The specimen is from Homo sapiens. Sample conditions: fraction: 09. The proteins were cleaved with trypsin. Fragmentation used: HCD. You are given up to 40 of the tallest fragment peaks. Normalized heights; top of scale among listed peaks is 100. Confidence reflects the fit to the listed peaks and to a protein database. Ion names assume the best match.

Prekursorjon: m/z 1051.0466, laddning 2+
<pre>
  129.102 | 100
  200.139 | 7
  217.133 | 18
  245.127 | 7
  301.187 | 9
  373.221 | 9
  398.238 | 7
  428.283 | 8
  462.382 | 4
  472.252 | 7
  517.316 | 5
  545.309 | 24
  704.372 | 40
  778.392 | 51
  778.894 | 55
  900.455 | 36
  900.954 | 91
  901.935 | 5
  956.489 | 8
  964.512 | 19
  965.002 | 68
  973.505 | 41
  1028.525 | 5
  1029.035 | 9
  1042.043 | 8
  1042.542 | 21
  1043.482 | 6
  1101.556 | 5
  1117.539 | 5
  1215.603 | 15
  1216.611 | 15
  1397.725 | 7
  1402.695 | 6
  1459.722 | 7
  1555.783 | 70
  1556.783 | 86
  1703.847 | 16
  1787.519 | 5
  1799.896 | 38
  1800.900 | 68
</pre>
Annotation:
m/z 373.221: y3
m/z 704.372: y6
m/z 973.505: y9
m/z 1101.556: y10
m/z 1216.611: y11
m/z 1402.695: y13
m/z 1459.722: y14
m/z 1556.783: y15
m/z 778.894: y15^2
m/z 1703.847: y16
m/z 1800.900: y17
m/z 900.954: y17^2
m/z 965.002: y18^2
m/z 301.187: b3
m/z 398.238: b4
m/z 545.309: b5
m/z 1397.725: b14
m/z 956.489: y9-NH3
m/z 517.316: a5
m/z 1042.043: p-H2O^2
m/z 1042.542: p-NH3^2
m/z 200.139: internal AK
m/z 217.133: internal PF-CO
m/z 245.127: internal PF
Putative peptide: TAKPFPGSVN(deam)QPATPFSPTR
Confidence: possible, 55%
Next best: TAKPFPGSVNQ(deam)PATPFSPTR (unlikely, 35%)
Same sequence; the site is what is uncertain.
Protein: Synaptopodin-2 (SYNPO2, Q9UMS6); Species: Homo sapiens